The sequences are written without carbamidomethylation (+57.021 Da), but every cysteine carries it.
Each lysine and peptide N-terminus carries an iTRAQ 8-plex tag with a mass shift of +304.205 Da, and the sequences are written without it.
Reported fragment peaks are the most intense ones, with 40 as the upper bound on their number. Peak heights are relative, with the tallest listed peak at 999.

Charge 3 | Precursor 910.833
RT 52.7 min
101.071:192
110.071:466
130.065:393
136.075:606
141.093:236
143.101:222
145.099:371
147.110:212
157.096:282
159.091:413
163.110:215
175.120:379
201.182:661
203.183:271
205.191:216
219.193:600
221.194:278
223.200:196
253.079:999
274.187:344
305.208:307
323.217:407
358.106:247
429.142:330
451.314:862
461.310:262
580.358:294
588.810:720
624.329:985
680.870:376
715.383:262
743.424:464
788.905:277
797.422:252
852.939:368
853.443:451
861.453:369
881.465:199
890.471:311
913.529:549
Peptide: RPGMLMGEALSEQLGLYEK
Chance of being right: 99%
Close rivals: none in contention
PTMs: only the fixed ones
Calculated mass: 2729.4706 Da
Protein: Mannosyl-oligosaccharide glucosidase (C7M84_009249, A0A3R7Q9X2)
Residues the ladder does not order: P2-E8, S11-E12, G15-L16
Peak identities: [(451.314, "y1"), (580.358, "y2"), (743.424, "y3"), (913.529, "y5"), (461.310, "b1"), (588.810, "b8++"), (624.329, "b9++"), (680.870, "b10++"), (788.905, "b12++"), (852.939, "b13++"), (715.383, "b11-H2O++"), (101.071, "imm Q"), (136.075, "imm Y"), (853.443, "b13++ 13C")]

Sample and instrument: The sample originates from Penaeus vannamei. Sample conditions: material: hepatopancreas; treatment: white spot syndrome virus infection; time: 12 h post infection. Proteolysis was carried out with trypsin. Acquisition instrument: Q Exactive HF.